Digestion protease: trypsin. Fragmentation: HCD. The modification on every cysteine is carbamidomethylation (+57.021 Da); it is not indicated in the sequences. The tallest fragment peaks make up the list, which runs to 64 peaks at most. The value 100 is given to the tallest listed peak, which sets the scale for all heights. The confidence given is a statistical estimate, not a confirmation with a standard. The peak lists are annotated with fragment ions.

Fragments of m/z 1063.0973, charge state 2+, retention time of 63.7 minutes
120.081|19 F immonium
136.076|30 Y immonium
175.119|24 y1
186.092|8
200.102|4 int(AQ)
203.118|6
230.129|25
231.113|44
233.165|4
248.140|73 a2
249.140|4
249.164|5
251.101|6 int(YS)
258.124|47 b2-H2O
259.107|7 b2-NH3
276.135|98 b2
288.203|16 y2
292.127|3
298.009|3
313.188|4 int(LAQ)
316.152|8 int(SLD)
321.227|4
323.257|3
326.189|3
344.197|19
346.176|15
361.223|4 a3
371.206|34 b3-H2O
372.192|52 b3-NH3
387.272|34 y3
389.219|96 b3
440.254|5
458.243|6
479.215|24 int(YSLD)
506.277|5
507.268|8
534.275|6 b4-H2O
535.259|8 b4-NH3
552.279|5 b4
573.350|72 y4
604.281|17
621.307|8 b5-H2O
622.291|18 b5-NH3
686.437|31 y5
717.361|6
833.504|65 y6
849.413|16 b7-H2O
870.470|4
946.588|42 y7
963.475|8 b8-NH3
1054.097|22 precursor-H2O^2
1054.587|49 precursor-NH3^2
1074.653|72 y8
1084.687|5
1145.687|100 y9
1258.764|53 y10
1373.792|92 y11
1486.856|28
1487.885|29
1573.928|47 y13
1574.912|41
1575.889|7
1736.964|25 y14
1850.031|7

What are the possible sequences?
QFIYSLDLAQLFIWVLR
Probability correct: 99%
Alternative assignments: none

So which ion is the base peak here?
It is y9 at m/z 1145.687: the last 9 residues (AQLFIWVLR), charge 1+.

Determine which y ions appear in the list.
y1, y2, y3, y4, y5, y6, y7, y8, y9, y10, y11, y13 and y14.

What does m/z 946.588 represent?
m/z 946.588 corresponds to y7, i.e. the last 7 residues (LFIWVLR), charge 1+.

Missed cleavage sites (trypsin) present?
Zero.